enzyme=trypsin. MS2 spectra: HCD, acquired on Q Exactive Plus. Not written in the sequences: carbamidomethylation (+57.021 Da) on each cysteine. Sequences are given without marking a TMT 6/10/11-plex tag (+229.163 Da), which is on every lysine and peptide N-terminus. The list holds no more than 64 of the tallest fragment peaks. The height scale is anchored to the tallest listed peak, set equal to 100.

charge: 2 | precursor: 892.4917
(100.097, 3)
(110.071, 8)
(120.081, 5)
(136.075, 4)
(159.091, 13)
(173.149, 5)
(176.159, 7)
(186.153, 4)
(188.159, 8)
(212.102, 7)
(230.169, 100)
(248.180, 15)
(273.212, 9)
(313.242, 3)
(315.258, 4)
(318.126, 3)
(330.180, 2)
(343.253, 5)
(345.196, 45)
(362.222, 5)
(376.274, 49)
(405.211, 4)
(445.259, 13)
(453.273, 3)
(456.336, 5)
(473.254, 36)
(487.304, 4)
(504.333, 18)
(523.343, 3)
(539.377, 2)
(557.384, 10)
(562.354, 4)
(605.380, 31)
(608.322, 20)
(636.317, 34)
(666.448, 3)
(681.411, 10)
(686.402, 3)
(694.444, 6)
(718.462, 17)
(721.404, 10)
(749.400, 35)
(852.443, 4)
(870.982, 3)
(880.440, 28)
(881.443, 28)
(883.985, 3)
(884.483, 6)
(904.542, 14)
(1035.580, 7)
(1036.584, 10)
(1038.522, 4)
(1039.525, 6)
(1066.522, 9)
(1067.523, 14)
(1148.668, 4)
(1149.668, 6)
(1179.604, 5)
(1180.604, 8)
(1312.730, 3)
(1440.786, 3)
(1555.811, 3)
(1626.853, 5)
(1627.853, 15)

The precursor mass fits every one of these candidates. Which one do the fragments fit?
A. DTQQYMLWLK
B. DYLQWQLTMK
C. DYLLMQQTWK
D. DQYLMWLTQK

D, peptide DQYLMWLTQK. Compare the matched b and y ions: 2 for A, 4 for B, 3 for C and 14 for D.

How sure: high
Fragment ions: 136.075 [imm(Y)]; 159.091 [imm(W)]; 230.169 [tag ion]; 318.126 [int MW]; 345.196 [b1]; 376.274 [y1]; 405.211 [int QYL]; 445.259 [a2]; 473.254 [b2]; 487.304 [y2-NH3]; 504.333 [y2]; 605.380 [y3]; 608.322 [a3]; 636.317 [b3]; 718.462 [y4]; 721.404 [a4]; 749.400 [b4]; 852.443 [a5]; 880.440 [b5]; 881.443 [b5+i]; 883.985 [precursor-NH3²⁺]; 884.483 [precursor-NH3²⁺+i]; 904.542 [y5]; 1035.580 [y6]; 1036.584 [y6+i]; 1038.522 [a6]; 1066.522 [b6]; 1148.668 [y7]; 1179.604 [b7]